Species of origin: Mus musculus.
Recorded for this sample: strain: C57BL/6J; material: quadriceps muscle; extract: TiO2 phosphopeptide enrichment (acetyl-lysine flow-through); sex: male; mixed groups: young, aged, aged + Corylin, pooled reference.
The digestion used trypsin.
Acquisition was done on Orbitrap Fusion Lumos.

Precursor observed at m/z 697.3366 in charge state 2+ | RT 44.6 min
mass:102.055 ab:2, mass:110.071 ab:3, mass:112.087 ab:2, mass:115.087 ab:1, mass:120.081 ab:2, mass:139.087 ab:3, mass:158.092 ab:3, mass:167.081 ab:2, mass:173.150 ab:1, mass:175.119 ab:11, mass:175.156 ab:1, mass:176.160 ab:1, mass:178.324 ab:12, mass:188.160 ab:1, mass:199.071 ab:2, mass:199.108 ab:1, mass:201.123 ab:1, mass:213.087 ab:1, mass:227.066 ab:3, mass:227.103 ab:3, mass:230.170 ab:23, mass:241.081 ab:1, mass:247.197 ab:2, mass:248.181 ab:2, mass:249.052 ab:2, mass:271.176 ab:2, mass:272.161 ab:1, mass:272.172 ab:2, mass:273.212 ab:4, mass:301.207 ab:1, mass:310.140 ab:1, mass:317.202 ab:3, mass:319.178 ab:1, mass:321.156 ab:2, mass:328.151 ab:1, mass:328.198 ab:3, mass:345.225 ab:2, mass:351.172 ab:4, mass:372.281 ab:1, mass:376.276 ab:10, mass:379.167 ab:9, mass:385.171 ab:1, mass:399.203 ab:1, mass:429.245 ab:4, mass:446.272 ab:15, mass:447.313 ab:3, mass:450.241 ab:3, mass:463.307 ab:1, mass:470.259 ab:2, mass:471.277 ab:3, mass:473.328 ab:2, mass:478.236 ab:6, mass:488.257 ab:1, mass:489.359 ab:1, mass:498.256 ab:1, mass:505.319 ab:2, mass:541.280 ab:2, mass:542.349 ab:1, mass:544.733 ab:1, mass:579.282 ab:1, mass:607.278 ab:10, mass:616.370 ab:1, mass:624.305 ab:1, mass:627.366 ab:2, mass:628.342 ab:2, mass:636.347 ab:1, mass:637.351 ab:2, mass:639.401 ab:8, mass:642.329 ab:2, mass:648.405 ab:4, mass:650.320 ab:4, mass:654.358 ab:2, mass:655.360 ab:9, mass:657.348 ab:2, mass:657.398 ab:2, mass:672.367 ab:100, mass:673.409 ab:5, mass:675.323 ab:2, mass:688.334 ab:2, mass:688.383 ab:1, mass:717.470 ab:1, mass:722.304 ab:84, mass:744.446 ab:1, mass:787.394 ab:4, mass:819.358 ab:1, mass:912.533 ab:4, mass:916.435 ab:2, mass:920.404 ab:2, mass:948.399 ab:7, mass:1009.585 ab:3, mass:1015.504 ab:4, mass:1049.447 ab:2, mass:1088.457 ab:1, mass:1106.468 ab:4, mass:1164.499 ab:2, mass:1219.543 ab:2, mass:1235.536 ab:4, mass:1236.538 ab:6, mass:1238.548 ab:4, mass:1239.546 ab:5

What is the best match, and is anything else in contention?
[+229.1629]-C[+45.9877]VEDPETGLR [almost certain]

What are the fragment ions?
175.119 → y1
345.225 → y3
446.272 → y4
672.367 → y6
787.394 → y7
916.435 → y8
1015.504 → y9
379.167 → b1
478.236 → b2
607.278 → b3
722.304 → b4
819.358 → b5
948.399 → b6
1049.447 → b7
1106.468 → b8
1219.543 → b9
158.092 → y1-NH3
271.176 → y2-NH3
328.198 → y3-NH3
429.245 → y4-NH3
654.358 → y6-H2O
1088.457 → b8-H2O
351.172 → a1
450.241 → a2
579.282 → a3
920.404 → a6
688.334 → precursor-H2O++
199.108 → internal PE-CO
213.087 → internal DP
227.103 → internal PE
272.161 → internal TGL
310.140 → internal PET-H2O
328.151 → internal PET
385.171 → internal PETG
498.256 → internal PETGL
102.055 → imm(E)
112.087 → imm(R-NH3)
230.170 → intact tag

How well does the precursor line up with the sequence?
Theory gives m/z 697.3363; the error is then +0.4 ppm.

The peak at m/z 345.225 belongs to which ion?
m/z 345.225, ion y3, the last 3 residues (GLR), charge 1+.

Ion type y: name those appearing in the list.
y1, y3, y4, y6, y7, y8 and y9.

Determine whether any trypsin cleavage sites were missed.
Zero.